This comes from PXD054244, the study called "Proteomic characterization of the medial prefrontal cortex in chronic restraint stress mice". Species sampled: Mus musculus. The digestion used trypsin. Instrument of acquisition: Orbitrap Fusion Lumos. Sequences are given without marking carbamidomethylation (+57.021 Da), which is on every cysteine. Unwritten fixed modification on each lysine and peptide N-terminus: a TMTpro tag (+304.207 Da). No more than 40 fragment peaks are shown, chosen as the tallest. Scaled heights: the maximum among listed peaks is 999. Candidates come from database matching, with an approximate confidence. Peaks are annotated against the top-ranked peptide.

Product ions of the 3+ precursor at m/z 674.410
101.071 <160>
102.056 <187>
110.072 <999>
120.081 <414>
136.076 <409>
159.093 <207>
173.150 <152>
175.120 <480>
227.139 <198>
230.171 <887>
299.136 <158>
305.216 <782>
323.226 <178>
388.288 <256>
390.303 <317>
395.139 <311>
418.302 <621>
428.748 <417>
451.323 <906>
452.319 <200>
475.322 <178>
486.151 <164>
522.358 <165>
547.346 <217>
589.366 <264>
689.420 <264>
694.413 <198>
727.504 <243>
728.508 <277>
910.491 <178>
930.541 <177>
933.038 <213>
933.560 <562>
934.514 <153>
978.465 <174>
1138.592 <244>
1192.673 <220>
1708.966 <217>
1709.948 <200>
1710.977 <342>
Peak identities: 451.323 (y1) | 305.216 (cleaved tag) | 418.302 (b1) | 120.081 (imm(F)) | 390.303 (a1) | 547.346 (b2) | 694.413 (b3) | 102.056 (imm(E)) | 910.491 (b5)
Candidate peptides: {"IEFSELDKK": "almost certain, 99%"}
Modified residues: only the fixed ones
Elemental formula: C74[13C]21H156N14[15N]6O26
Explained intensity: 30%
Backbone bonds with an ion: 5 of 8
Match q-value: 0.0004
From protein: Phosphomannomutase 1 (Pmm1, O35621)
Protein positions: 151-159
Measured neutral mass: 2020.208 Da